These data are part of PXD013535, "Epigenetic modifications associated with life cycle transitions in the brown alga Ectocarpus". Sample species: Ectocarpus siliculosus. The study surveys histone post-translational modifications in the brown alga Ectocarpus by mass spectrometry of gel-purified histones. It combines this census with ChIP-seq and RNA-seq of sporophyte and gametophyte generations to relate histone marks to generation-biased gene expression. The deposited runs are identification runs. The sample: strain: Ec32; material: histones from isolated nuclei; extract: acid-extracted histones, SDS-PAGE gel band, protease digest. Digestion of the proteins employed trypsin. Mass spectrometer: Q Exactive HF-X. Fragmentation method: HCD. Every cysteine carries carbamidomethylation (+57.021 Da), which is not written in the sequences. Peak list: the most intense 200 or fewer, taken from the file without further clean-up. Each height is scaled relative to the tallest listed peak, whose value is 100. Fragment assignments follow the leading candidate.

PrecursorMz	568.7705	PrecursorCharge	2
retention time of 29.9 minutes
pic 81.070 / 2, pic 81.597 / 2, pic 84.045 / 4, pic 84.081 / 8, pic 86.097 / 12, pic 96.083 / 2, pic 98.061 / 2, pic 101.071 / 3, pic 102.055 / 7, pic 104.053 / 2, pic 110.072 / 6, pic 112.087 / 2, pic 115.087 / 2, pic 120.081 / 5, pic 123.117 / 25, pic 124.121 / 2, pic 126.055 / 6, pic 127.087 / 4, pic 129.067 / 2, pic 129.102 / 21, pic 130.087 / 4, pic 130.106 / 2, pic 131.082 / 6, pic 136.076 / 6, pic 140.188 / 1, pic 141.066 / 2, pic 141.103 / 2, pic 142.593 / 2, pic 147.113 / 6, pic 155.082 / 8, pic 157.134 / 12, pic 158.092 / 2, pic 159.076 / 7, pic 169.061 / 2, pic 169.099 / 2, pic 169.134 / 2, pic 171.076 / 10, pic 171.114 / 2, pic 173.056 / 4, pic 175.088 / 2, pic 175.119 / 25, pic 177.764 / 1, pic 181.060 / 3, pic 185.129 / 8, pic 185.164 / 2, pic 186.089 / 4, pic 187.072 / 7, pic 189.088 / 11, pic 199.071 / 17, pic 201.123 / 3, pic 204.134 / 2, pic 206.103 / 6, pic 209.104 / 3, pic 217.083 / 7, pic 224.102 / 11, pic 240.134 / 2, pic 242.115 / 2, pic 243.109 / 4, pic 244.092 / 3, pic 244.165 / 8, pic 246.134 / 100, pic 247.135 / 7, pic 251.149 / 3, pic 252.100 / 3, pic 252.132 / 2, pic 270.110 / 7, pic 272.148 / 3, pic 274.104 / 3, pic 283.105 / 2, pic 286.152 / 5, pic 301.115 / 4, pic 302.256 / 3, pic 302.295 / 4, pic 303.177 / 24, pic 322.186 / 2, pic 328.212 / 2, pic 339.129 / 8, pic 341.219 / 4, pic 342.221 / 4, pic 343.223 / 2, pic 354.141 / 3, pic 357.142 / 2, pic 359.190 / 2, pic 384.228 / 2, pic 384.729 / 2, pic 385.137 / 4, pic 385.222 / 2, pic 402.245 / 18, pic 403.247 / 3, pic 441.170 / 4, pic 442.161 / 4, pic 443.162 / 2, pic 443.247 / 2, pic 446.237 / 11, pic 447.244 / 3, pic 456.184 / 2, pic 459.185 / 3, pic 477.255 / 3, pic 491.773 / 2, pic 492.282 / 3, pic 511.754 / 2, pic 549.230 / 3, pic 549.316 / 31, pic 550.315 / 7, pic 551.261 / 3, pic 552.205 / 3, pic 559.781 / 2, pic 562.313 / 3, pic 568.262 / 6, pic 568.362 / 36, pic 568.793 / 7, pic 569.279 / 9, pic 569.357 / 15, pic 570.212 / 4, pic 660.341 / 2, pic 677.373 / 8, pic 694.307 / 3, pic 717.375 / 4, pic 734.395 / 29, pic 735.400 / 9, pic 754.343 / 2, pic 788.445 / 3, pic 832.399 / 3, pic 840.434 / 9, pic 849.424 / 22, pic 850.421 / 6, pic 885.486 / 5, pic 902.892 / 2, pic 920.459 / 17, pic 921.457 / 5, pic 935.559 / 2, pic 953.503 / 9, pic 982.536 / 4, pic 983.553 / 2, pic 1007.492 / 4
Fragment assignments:
| m/z | ion |
|---|---|
| 175.119 | y1 +R |
| 303.177 | y2 +Q |
| 402.245 | y3 +V |
| 549.316 | y4 +F |
| 677.373 | y5 +Q |
| 734.395 | y6 +G |
| 849.424 | y7 +D |
| 920.459 | y8 +A |
| 1007.492 | y9 +S |
| 217.083 | b2 +ES |
| 158.092 | y1-NH3 |
| 286.152 | y2-NH3 |
| 385.222 | y3-NH3 |
| 660.341 | y5-NH3 |
| 717.375 | y6-NH3 |
| 359.190 | y6-NH3^2 |
| 832.399 | y7-NH3 |
| 199.071 | b2-H2O |
| 270.110 | b3-H2O |
| 385.137 | b4-H2O |
| 442.161 | b5-H2O |
| 102.055 | a1 |
| 189.088 | a2 |
| 244.092 | ADG internal |
| 274.104 | SAD internal |
| 301.115 | DGQ internal |
| 84.045 | imm(E-H2O) |
| 101.071 | imm(Q) |
| 112.087 | imm(R-NH3) |
| 120.081 | imm(F) |
| 403.247 | y3 isotope |
| 443.162 | b5-H2O isotope |
| 550.315 | y4 isotope |
| 735.400 | y6 isotope |
| 850.421 | y7 isotope |
| 921.457 | y8 isotope |
Peptide: ESADGQFVQR (high)
Formula: C47H73N15O18 | Theoretical neutral mass: 1135.5258 Da | Share of listed intensity explained: 36% | Bonds covered: 9 of 9 | Protein: 2-C-methyl-D-erythritol 4-phosphate cytidylyltransferase, chloroplastic (CMS, D7G3Q7) | Location: 194-203 | Species: Ectocarpus siliculosus